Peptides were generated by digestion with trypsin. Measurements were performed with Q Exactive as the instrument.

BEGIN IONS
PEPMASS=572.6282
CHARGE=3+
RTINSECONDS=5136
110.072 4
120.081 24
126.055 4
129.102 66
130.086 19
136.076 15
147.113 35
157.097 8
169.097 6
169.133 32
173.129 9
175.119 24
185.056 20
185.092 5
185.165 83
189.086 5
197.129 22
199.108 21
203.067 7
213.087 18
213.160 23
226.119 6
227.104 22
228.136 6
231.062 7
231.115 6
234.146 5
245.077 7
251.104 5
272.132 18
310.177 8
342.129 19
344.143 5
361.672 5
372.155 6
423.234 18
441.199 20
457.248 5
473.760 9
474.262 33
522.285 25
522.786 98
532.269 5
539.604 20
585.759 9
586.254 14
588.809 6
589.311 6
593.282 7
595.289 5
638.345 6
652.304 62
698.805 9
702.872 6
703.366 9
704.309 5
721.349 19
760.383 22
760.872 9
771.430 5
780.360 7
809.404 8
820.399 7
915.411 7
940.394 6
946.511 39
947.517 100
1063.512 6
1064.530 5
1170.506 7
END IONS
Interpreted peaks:
| m/z | ion |
|---|---|
| 147.11 | y1 |
| 234.15 | y2 |
| 593.28 | y5 |
| 721.35 | y6 |
| 820.40 | y7 |
| 1063.51 | y9 |
| 532.27 | y9²⁺ |
| 588.81 | y10²⁺ |
| 638.35 | y11²⁺ |
| 702.87 | y12²⁺ |
| 760.38 | y13²⁺ |
| 539.60 | y14³⁺ |
| 197.13 | b2 |
| 441.20 | b4 |
| 129.10 | y1-H2O |
| 130.09 | y1-NH3 |
| 704.31 | y6-NH3 |
| 169.13 | a2 |
| 589.31 | y10²⁺ M+1 |
Rank 1: VPDEVIDKVQEETSK
Confidence: 99%
PTMs: none | Molecular formula: C73H122N18O29 | Error: +0.2 ppm | Share of listed intensity explained: 26% | Bonds covered: 11 of 14 | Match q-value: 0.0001 | From protein: U6 snRNA-associated Sm-like protein LSm4 (LSM4, A0A059Q081) | Location: 112-126 | Residues whose order the peaks leave open: D7-K8, E11-T13